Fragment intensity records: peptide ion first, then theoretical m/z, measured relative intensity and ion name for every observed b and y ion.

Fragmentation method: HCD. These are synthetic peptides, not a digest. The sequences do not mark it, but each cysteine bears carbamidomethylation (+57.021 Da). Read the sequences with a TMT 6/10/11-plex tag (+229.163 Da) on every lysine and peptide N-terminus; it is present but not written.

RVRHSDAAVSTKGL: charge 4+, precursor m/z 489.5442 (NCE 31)
1. 132.102 | 10 "y1"
2. 189.123 | 20 "y2"
3. 327.524 | 10 "b6+++"
4. 351.203 | 5 "b7+++"
5. 367.734 | 4 "y5++"
6. 374.883 | 36 "b8+++"
7. 407.905 | 33 "b9+++"
8. 436.916 | 12 "b10+++"
9. 470.599 | 2 "b11+++"
10. 490.783 | 14 "b6++"
11. 526.302 | 11 "b7++"
12. 546.381 | 28 "y3"
13. 561.820 | 100 "b8++"
14. 589.685 | 80 "b12+++"
15. 608.692 | 37 "b13+++"
16. 611.354 | 43 "b9++"
17. 647.429 | 14 "y4"
18. 654.870 | 10 "b10++"
19. 734.461 | 21 "y5"

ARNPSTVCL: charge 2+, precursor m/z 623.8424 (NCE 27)
1. 132.102 | 2 "y1"
2. 292.133 | 73 "y2"
3. 301.207 | 3 "b1"
4. 378.222 | 8 "b5++"
5. 391.201 | 7 "y3"
6. 428.746 | 15 "b6++"
7. 457.308 | 4 "b2"
8. 478.280 | 43 "b7++"
9. 492.249 | 1 "y4"
10. 558.295 | 100 "b8++"
11. 571.351 | 18 "b3"
12. 676.333 | 12 "y6"
13. 755.436 | 2 "b5"
14. 790.376 | 1 "y7"
15. 856.484 | 5 "b6"
16. 946.477 | 2 "y8"
17. 955.552 | 19 "b7"
18. 1115.583 | 1 "b8"

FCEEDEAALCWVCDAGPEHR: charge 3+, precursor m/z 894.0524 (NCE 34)
1. 175.119 | 24 "y1"
2. 312.178 | 41 "y2"
3. 377.239 | 9 "b1"
4. 471.198 | 4 "y8++"
5. 520.733 | 15 "y9++"
6. 537.269 | 12 "b2"
7. 538.273 | 22 "y4"
8. 595.295 | 38 "y5"
9. 613.772 | 3 "y10++"
10. 666.332 | 98 "y6"
11. 693.788 | 3 "y11++"
12. 781.359 | 34 "y7"
13. 795.354 | 34 "b4"
14. 910.381 | 61 "b5"
15. 941.389 | 98 "y8"
16. 1039.424 | 61 "b6"
17. 1040.458 | 86 "y9"
18. 1110.461 | 64 "b7"
19. 1181.498 | 100 "b8"
20. 1226.537 | 41 "y10"
21. 1294.582 | 40 "b9"
22. 1386.568 | 31 "y11"
23. 1454.613 | 17 "b10"
24. 1499.652 | 9 "y12"

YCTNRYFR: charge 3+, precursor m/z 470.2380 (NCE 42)
1. 175.119 | 100 "y1"
2. 321.180 | 4 "y4++"
3. 322.187 | 50 "y2"
4. 378.201 | 7 "y5++"
5. 393.234 | 78 "b1"
6. 428.725 | 5 "y6++"
7. 462.732 | 32 "b5++"
8. 485.251 | 49 "y3"
9. 508.740 | 14 "y7++"
10. 544.263 | 4 "b6++"
11. 553.264 | 44 "b2"
12. 654.312 | 10 "b3"
13. 768.355 | 11 "b4"

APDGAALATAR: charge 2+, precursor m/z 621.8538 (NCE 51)
1. 175.119 | 100 "y1"
2. 246.156 | 20 "y2"
3. 301.207 | 75 "b1"
4. 347.204 | 9 "y3"
5. 398.260 | 2 "b2"
6. 418.241 | 11 "y4"
7. 513.287 | 37 "b3"
8. 531.325 | 7 "y5"
9. 570.308 | 50 "b4"
10. 602.362 | 6 "y6"
11. 641.346 | 81 "b5"
12. 673.399 | 3 "y7"
13. 712.383 | 60 "b6"
14. 730.421 | 43 "y8"
15. 825.467 | 6 "b7"
16. 845.448 | 5 "y9"
17. 896.504 | 2 "b8"
18. 942.500 | 6 "y10"

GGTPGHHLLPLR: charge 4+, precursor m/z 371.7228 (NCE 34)
1. 175.119 | 62 "y1"
2. 193.132 | 12 "y3++"
3. 287.192 | 26 "b1"
4. 288.203 | 16 "y2"
5. 344.213 | 65 "b2"
6. 368.701 | 9 "b6++"
7. 374.745 | 19 "y6++"
8. 385.256 | 100 "y3"
9. 437.230 | 23 "b7++"
10. 443.275 | 7 "y7++"
11. 445.261 | 30 "b3"
12. 471.785 | 5 "y8++"
13. 493.772 | 6 "b8++"
14. 498.340 | 27 "y4"
15. 520.312 | 9 "y9++"
16. 599.335 | 10 "b5"
17. 611.424 | 30 "y5"
18. 655.383 | 3 "b11++"
19. 736.394 | 35 "b6"
20. 748.483 | 21 "y6"

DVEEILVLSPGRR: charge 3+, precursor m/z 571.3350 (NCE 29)
1. 175.119 | 49 "y1"
2. 243.151 | 34 "y4++"
3. 286.667 | 24 "y5++"
4. 343.209 | 28 "y6++"
5. 345.197 | 11 "b1"
6. 392.743 | 35 "y7++"
7. 449.285 | 15 "y8++"
8. 485.294 | 83 "y4"
9. 505.827 | 56 "y9++"
10. 570.348 | 20 "y10++"
11. 572.326 | 100 "y5"
12. 684.404 | 18 "y12++"
13. 685.410 | 63 "y6"
14. 702.351 | 88 "b4"
15. 769.443 | 67 "b12++"
16. 784.479 | 16 "y7"
17. 815.435 | 88 "b5"
18. 928.519 | 69 "b6"
19. 1027.587 | 27 "b7"
20. 1227.703 | 6 "b9"

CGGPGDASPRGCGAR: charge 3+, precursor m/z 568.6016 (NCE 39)
1. 175.119 | 12 "y1"
2. 303.178 | 1 "y3"
3. 387.195 | 6 "y7++"
4. 390.201 | 7 "b1"
5. 430.711 | 1 "y8++"
6. 447.222 | 4 "b2"
7. 463.208 | 1 "y4"
8. 466.230 | 100 "y9++"
9. 504.244 | 19 "b3"
10. 520.230 | 8 "y5"
11. 523.743 | 1 "y10++"
12. 592.788 | 2 "b10++"
13. 600.781 | 2 "y12++"
14. 601.297 | 2 "b4"
15. 629.291 | 2 "y13++"
16. 657.802 | 8 "y14++"
17. 658.318 | 8 "b5"
18. 729.824 | 6 "b13++"
19. 765.343 | 8 "b14++"
20. 773.345 | 49 "b6"
21. 844.382 | 5 "b7"
22. 931.414 | 4 "b8"

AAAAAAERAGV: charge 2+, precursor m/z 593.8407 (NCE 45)
1. 118.086 | 12 "y1"
2. 175.108 | 19 "y2"
3. 246.145 | 3 "y3"
4. 301.207 | 52 "b1"
5. 372.244 | 46 "b2"
6. 402.246 | 34 "y4"
7. 443.282 | 57 "b3"
8. 471.272 | 16 "b8++"
9. 514.319 | 91 "b4"
10. 531.289 | 5 "y5"
11. 585.356 | 100 "b5"
12. 602.326 | 6 "y6"
13. 656.393 | 49 "b6"
14. 673.363 | 8 "y7"
15. 744.400 | 12 "y8"
16. 785.435 | 19 "b7"
17. 815.437 | 15 "y9"
18. 886.474 | 18 "y10"